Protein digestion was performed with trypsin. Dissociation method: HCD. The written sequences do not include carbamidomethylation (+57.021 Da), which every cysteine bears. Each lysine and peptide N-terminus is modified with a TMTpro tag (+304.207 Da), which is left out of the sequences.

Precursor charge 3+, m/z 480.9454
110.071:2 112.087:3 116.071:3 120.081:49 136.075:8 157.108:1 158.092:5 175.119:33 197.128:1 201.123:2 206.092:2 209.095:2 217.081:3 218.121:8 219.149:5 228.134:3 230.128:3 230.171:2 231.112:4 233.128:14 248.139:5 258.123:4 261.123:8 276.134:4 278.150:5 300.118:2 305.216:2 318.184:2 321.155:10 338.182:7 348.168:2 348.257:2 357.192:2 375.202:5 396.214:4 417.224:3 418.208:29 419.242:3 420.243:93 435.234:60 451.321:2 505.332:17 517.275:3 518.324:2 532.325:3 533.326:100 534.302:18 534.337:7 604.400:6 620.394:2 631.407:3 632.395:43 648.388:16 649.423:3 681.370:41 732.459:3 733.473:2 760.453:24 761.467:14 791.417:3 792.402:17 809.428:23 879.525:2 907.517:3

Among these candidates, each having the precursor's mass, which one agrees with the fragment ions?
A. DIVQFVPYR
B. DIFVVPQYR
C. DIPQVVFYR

Which one? A, DIVQFVPYR. b and y ions matched in the spectrum: 12 for A, 4 for B and 4 for C.

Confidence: 0.99
Ion assignments: 112.087 R-NH3 immonium, 120.081 F immonium, 136.075 Y immonium, 157.108 y1-H2O, 158.092 y1-NH3, 175.119 y1, 197.128 VP internal, 218.121 y3++, 228.134 VQ internal, 233.128 PY-CO internal, 248.139 QF-CO internal, 261.123 PY internal, 276.134 QF internal, 305.216 tag ion, 321.155 y2-NH3, 338.182 y2, 375.202 VQF internal, 417.224 y3-H2O, 418.208 y3-NH3, 420.243 b1, 435.234 y3, 505.332 a2, 517.275 y4-NH3, 533.326 b2, 534.302 y4, 604.400 a3, 632.395 b3, 681.370 y5, 732.459 a4, 760.453 b4, 792.402 y6-NH3, 809.428 y6, 879.525 a5, 907.517 b5